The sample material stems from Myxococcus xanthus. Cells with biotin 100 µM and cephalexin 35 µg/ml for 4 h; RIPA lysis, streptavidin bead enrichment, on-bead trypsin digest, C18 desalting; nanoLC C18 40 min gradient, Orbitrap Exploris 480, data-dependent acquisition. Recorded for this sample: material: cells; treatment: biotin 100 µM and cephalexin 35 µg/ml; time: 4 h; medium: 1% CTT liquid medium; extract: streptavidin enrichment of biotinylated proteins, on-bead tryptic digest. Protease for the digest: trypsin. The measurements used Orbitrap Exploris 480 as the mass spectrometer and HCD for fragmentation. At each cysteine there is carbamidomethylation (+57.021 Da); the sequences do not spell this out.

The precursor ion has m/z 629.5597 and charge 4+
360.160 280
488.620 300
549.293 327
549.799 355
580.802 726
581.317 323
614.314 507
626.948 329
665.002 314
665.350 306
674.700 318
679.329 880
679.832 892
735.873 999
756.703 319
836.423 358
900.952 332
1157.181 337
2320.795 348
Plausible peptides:
1) EMVEAGVETVIMEVSSHALAQER (60%)
2) other (40%)
Measured neutral mass: 2514.210 Da
Assigned peaks:
360.160	b3
549.293	y10++
549.799	y10++ isotope
679.329	y12++
679.832	y12++ isotope
735.873	y13++